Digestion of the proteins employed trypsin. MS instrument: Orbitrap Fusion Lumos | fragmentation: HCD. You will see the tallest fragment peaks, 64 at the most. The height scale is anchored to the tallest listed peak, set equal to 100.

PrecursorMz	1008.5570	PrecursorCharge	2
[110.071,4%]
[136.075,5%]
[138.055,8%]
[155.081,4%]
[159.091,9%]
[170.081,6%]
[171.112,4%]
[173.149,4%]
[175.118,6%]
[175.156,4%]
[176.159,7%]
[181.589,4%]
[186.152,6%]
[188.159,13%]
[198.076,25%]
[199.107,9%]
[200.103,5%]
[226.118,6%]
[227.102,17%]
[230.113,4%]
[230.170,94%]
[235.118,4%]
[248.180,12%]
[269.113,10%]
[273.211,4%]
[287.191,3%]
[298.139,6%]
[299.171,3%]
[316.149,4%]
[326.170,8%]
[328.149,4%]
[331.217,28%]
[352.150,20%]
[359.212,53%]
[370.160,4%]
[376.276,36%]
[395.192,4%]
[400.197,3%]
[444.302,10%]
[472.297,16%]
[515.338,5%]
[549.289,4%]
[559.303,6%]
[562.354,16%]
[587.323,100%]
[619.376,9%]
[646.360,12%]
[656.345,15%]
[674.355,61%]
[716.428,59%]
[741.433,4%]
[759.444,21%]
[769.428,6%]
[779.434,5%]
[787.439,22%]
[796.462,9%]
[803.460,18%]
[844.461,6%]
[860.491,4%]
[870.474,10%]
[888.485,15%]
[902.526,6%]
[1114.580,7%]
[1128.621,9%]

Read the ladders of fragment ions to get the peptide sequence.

In neutral form, the 2+ precursor at m/z 1008.5570 has a mass of 2015.099 Da.

y ladder from the C-terminus, baseline water + proton = 19.018:
y1 376.276: +357.258 = K(+229.16)
y2 562.354: +186.078 = W
y3 619.376: +57.022 = G
y4 716.428: +97.052 = P
y5 803.460: +87.032 = S
y6 902.526: +99.066 = V
y8 1128.621: +226.095 = a mass that would fit E + P
Remaining mass between the last y ion and MH+: 887.49 = residues left unassigned

b series, N-terminal end first, starting from the mass of a proton (1.007):
b1 359.212: +358.205 = E with the terminal +229.16
b2 472.297: +113.085 = L/I
b3 587.323: +115.026 = D
b4 674.355: +87.032 = S
b5 787.439: +113.084 = L/I
b6 888.485: +101.046 = T
b8 1114.580: +226.095 = a mass that would fit E + P

What the steps support is (+229.16)-ELDSLT<gap 226.095>VSPGWK(+229.16); they leave the rest open. Leu and Ile weigh the same, so both are written L.

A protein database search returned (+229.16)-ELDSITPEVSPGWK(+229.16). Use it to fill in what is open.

PE accounts for the 226.095 gap (calc. 226.095).
Calculated mass 2015.098 Da; observed 2015.099 Da.

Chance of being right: 99%
Assignments: y1 376.276; y2 562.354; y3 619.376; y4 716.428; y5 803.460; y6 902.526; y8 1128.621; b1 359.212; b2 472.297; b3 587.323; b4 674.355; b5 787.439; b6 888.485; b8 1114.580; b4-H2O 656.345; b5-H2O 769.428; b6-H2O 870.474; a1 331.217; a2 444.302; a4 646.360; a5 759.444; a6 860.491; internal PG 155.081; internal TP-CO 171.112; internal TP 199.107; internal PE 227.102; internal LDS-H2O 298.139; internal LDS 316.149; internal PEV 326.170; internal TPE 328.149; W immonium 159.091; intact tag 230.170